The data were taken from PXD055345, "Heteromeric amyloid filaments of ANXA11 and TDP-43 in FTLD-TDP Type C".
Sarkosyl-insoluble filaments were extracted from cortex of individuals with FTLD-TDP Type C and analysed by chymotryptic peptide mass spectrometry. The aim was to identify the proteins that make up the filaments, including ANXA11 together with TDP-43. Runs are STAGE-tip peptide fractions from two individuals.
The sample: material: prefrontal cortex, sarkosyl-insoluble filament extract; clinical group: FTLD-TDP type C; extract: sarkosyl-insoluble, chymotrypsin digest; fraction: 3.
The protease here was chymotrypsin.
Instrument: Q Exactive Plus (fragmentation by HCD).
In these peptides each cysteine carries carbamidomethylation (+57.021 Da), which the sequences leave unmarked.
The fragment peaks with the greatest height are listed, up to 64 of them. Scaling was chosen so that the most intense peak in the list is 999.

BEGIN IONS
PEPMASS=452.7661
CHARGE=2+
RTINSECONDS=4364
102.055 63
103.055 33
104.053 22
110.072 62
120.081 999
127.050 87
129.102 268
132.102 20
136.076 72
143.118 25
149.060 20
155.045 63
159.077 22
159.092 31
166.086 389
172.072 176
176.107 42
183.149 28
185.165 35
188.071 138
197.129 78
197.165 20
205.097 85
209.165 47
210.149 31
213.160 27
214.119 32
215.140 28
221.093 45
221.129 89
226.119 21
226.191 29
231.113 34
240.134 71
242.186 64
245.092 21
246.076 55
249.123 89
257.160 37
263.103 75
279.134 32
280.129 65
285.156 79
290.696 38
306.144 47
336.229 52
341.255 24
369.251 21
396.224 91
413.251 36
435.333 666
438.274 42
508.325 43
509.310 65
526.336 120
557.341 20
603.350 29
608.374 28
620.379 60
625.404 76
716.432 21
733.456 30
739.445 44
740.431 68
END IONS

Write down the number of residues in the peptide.
8 residues in total.

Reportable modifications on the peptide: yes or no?
The answer is no.

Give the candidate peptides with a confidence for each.
GNIKIVNF
Conf.: 99%

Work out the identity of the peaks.
Imm-F = 120.081, b2-NH3 = 155.045, y1 = 166.086, b2 = 172.072, int IV-CO = 185.165, int IV = 213.160, int VN = 214.119, int IK = 242.186, a3 = 257.160, y2-NH3 = 263.103, y2 = 280.129, b3 = 285.156, int KIV = 341.255, b4-NH3 = 396.224, b4 = 413.251, b5-H2O = 508.325, b5-NH3 = 509.310, b5 = 526.336, y5-NH3 = 603.350, b6-NH3 = 608.374, y5 = 620.379, b6 = 625.404, y6-NH3 = 716.432, y6 = 733.456, b7 = 739.445

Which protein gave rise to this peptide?
Ankyrin-3 (ANK3, Q12955), residues 741 to 748.